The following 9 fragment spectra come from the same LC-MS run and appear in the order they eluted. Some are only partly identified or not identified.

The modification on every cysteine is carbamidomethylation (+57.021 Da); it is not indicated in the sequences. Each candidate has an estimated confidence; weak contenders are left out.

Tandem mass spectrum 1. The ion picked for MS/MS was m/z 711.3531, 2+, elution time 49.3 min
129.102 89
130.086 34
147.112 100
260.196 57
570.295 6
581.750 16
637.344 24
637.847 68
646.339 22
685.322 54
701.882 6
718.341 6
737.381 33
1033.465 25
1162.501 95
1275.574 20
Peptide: GVQREN[+0.9840]GYQEIK
Reliability: 90%
Modified residues: deamidation on N6
Formula: C60H96N18O22
Protein: Threonine--tRNA ligase (thrS, Q88K27)
Position in protein: 282-293
Order not fixed by the main ion series: G1-E5, G7-Q9
Ion assignments:
129.102 89 a2
130.086 34 y1-NH3
147.112 100 y1
260.196 57 y2
570.295 6 b5
581.750 16 b10++
637.344 24 ?
637.847 68 ?
646.339 22 ?
685.322 54 b6
701.882 6 ?
718.341 6 ?
737.381 33 y6
1033.465 25 b9
1162.501 95 b10
1275.574 20 b11

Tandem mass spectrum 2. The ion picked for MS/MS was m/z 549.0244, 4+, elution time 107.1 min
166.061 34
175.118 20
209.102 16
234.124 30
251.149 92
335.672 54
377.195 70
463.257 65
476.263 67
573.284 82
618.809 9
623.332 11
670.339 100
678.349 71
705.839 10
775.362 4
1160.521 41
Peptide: AHNIHIHQGIDEDSFVAMR as its M+3 isotope
Reliability: 70%
Close rivals: AHNIHIHQGISEDDFVAMR as its M+3 isotope - 20%
Ion assignments under the best match:
166.061 34 ?
175.118 20 y1
209.102 16 b2
234.124 30 ?
251.149 92 ?
335.672 54 ?
377.195 70 y3
463.257 65 ?
476.263 67 y4
573.284 82 b5
618.809 9 b11++
623.332 11 y5
670.339 100 ?
678.349 71 ?
705.839 10 ?
775.362 4 b14-H2O++
1160.521 41 ?

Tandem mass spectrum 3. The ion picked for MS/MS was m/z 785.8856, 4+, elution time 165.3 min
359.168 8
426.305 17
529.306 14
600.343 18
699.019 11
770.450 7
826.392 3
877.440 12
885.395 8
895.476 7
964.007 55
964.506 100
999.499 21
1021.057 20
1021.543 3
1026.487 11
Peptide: MQFQHAAAPGLGSEQLSEEGAEVAVASAPVR as its M+3 isotope
Reliability: 30%
Close rivals: MQFQHAAAPGLGSEQ[+0.9840]LSEEGAEVAVASAPVR as its M+2 isotope - 20%
Ion assignments under the best match:
359.168 8 ?
426.305 17 ?
529.306 14 y5
600.343 18 y6
699.019 11 ?
770.450 7 y8
826.392 3 ?
877.440 12 ?
885.395 8 b8
895.476 7 ?
964.007 55 ?
964.506 100 ?
999.499 21 ?
1021.057 20 ?
1021.543 3 ?
1026.487 11 ?

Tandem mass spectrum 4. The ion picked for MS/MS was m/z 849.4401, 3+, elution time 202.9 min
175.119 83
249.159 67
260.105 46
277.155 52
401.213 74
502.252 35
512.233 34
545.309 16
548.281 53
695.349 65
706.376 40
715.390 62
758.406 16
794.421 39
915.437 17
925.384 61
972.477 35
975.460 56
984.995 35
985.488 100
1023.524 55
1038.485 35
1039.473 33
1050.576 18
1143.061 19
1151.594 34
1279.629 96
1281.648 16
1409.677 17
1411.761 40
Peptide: QLRQGLQQLAEEGATQVFFPER as its M+1 isotope
Reliability: 75%
Ion assignments:
175.119 83 y1
249.159 67 ?
260.105 46 ?
277.155 52 ?
401.213 74 y3
502.252 35 ?
512.233 34 ?
545.309 16 ?
548.281 53 y4
695.349 65 y5
706.376 40 ?
715.390 62 ?
758.406 16 ?
794.421 39 y6
915.437 17 ?
925.384 61 ?
972.477 35 ?
975.460 56 ?
984.995 35 ?
985.488 100 ?
1023.524 55 y8
1038.485 35 ?
1039.473 33 ?
1050.576 18 ?
1143.061 19 ?
1151.594 34 y10
1279.629 96 ?
1281.648 16 ?
1409.677 17 y12
1411.761 40 ?

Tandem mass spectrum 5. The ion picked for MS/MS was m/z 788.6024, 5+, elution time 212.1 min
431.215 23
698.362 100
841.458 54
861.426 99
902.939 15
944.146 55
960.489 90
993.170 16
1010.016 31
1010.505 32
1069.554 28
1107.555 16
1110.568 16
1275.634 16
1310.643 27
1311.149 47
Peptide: HYLGLNYVFPIASDQSLTLDFNGYKSDINNKYVK as its M+2 isotope
Reliability: 55%
Ion assignments:
431.215 23 b7++
698.362 100 b6
841.458 54 ?
861.426 99 b7
902.939 15 y15++
944.146 55 y25+++
960.489 90 b8
993.170 16 y26+++
1010.016 31 y17++
1010.505 32 b18++
1069.554 28 ?
1107.555 16 b9
1110.568 16 ?
1275.634 16 ?
1310.643 27 y23++
1311.149 47 y23++ iso1

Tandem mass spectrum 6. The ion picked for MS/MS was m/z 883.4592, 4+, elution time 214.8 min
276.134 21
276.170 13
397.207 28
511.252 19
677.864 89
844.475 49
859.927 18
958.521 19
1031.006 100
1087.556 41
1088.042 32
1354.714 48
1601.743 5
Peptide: AIFKPIYDQLDHNYLNDIPGLENPTSEVIAK as its M+3 isotope
Reliability: 30%
Close rivals: AVFKPIYEQLDHNYLNDIPGLENPTSEVIAK as its M+3 isotope - 25%
Ion assignments under the best match:
276.134 21 ?
276.170 13 int(FK)
397.207 28 int(PGLE)
511.252 19 int(PGLEN)
677.864 89 y13++
844.475 49 y8
859.927 18 b14++
958.521 19 y9
1031.006 100 b17++
1087.556 41 y10
1088.042 32 ?
1354.714 48 y13
1601.743 5 ?

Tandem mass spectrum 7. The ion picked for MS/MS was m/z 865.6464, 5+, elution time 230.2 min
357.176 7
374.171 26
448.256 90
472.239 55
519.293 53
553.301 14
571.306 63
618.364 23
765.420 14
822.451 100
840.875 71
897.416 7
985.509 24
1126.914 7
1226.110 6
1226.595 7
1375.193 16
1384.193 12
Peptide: LTQEVPFEPEALEAALASKPARPCASQELTTYGFVAPFGK as its M+3 isotope
Reliability: 60%
Ion assignments:
357.176 7 int(QEV)
374.171 26 int(PFE)
448.256 90 y4
472.239 55 b4
519.293 53 y5
553.301 14 b5-H2O
571.306 63 b5
618.364 23 y6
765.420 14 y7
822.451 100 y8
840.875 71 ?
897.416 7 ?
985.509 24 y9
1126.914 7 ?
1226.110 6 ?
1226.595 7 ?
1375.193 16 y26-H2O++
1384.193 12 y26++

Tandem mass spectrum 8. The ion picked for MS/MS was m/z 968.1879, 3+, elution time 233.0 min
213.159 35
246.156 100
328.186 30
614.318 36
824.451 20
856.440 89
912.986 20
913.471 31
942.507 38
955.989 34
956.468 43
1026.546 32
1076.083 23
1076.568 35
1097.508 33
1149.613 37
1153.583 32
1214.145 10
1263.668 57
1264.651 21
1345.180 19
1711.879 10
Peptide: IVDFGAFVNILPGKDGLVHISM[+15.9949]LSDAR as its M+2 isotope
Reliability: 90%
Modified residues: oxidation on M22
Formula: C131H210N34O38S
Protein: Polyribonucleotide nucleotidyltransferase (pnp, Q88DW0)
Position in protein: 633-659
Order not fixed by the main ion series: I1-V2, F4-A6, N9-I10, P12-D25, A26-R27
Ion assignments:
213.159 35 b2
246.156 100 y2
328.186 30 b3
614.318 36 ?
824.451 20 ?
856.440 89 y16++
912.986 20 y17++
913.471 31 ?
942.507 38 ?
955.989 34 ?
956.468 43 ?
1026.546 32 y19++
1076.083 23 y20++
1076.568 35 b10
1097.508 33 ?
1149.613 37 y21++
1153.583 32 ?
1214.145 10 ?
1263.668 57 ?
1264.651 21 ?
1345.180 19 ?
1711.879 10 y16

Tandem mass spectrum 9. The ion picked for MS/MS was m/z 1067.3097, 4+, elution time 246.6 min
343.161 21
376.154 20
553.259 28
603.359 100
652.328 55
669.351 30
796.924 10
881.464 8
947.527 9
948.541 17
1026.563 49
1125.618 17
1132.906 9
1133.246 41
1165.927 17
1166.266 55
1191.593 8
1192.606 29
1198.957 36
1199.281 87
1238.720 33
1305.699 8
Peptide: GIGDLNVVVTFAGVTFRPGEYVYADNNGVLVSPKPLKMPE as its M+3 isotope
Reliability: 45%
Close rivals: GIGDLNVVVTFAGVTFRPGEYVYADNN[+0.9840]GVLVSPKPLKMPE as its M+2 isotope - 15%
Ion assignments under the best match:
343.161 21 b4
376.154 20 y3
553.259 28 b6-NH3
603.359 100 ?
652.328 55 b7-NH3
669.351 30 b7
796.924 10 ?
881.464 8 ?
947.527 9 ?
948.541 17 ?
1026.563 49 y9
1125.618 17 y10
1132.906 9 y31+++
1133.246 41 y31+++ iso1
1165.927 17 y32+++
1166.266 55 y32+++ iso1
1191.593 8 ?
1192.606 29 ?
1198.957 36 y33+++
1199.281 87 y33+++ iso1
1238.720 33 y11
1305.699 8 ?

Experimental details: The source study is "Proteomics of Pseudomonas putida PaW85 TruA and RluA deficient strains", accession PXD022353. Sample species: Pseudomonas putida KT2440. Conditions of this sample: strain: PaW85 (KT2440 isogenic); material: whole cells; genotype: rluA deletion; medium: M9 glucose + casamino acids; time: mid-log phase. Digestion: trypsin. The instrument was LTQ Orbitrap XL.